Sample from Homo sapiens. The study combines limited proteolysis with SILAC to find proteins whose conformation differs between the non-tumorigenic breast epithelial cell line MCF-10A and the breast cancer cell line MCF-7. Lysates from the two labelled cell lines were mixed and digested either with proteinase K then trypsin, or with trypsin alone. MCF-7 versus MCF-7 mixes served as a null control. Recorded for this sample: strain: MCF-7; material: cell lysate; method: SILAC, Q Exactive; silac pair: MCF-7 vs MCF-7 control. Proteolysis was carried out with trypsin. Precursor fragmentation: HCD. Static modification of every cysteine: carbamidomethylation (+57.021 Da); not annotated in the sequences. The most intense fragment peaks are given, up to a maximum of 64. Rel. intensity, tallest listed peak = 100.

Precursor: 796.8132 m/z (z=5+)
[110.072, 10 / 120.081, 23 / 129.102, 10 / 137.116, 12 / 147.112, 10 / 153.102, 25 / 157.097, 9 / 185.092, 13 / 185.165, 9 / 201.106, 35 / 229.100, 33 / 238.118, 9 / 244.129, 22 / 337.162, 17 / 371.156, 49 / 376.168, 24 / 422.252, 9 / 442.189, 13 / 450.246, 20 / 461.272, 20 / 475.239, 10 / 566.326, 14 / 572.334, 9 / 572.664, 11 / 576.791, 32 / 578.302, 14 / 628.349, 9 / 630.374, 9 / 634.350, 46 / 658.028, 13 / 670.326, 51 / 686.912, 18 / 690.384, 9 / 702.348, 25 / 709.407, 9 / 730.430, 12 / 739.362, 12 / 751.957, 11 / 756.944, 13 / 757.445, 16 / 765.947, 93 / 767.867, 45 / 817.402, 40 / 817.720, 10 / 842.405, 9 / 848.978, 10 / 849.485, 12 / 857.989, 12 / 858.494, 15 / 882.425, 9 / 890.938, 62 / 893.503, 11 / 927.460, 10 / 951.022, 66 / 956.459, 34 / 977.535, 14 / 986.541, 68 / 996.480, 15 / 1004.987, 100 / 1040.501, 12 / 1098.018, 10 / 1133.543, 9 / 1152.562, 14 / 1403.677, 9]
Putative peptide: AGAHLQGGAKRVIISAPSADAPMFVMGVNHEKYDNSLK [0.99]
PTMs: none; Calculated monoisotopic mass: 3979.0197 Da; Mass error: +2.5 ppm; Explained intensity: 83%; Backbone bonds with an ion: 19 of 37; Source protein: Glyceraldehyde-3-phosphate dehydrogenase (GAPDH, P04406); Precursor neutral mass: 3979.030 Da
Peak identities:
147.112 y(1)
461.272 y(4)
739.362 y(6)
702.348 y(12)²⁺
767.867 y(13)²⁺
817.402 y(14)²⁺
890.938 y(15)²⁺
956.459 y(16)²⁺
1004.987 y(17)²⁺
670.326 y(17)³⁺
1040.501 y(18)²⁺
1098.018 y(19)²⁺
337.162 b(4)
450.246 b(5)
578.302 b(6)
630.374 b(13)²⁺
686.912 b(14)²⁺
730.430 b(15)²⁺
765.947 b(16)²⁺
857.989 b(18)²⁺
572.334 b(18)³⁺
893.503 b(19)²⁺
951.022 b(20)²⁺
634.350 b(20)³⁺
986.541 b(21)²⁺
658.028 b(21)³⁺
690.384 b(22)³⁺
129.102 y(1)-H2O
882.425 y(15)-NH3²⁺
756.944 b(16)-H2O²⁺
848.978 b(18)-H2O²⁺
977.535 b(21)-H2O²⁺
422.252 a(5)
157.097 int GV
185.092 int PS
201.106 int PM-CO
229.100 int PM
371.156 int PSAD
376.168 int PMF
475.239 int PMFV
110.072 immonium H
120.081 immonium F
572.664 b(18)³⁺+i
757.445 b(16)-H2O²⁺+i
849.485 b(18)-H2O²⁺+i
858.494 b(18)²⁺+i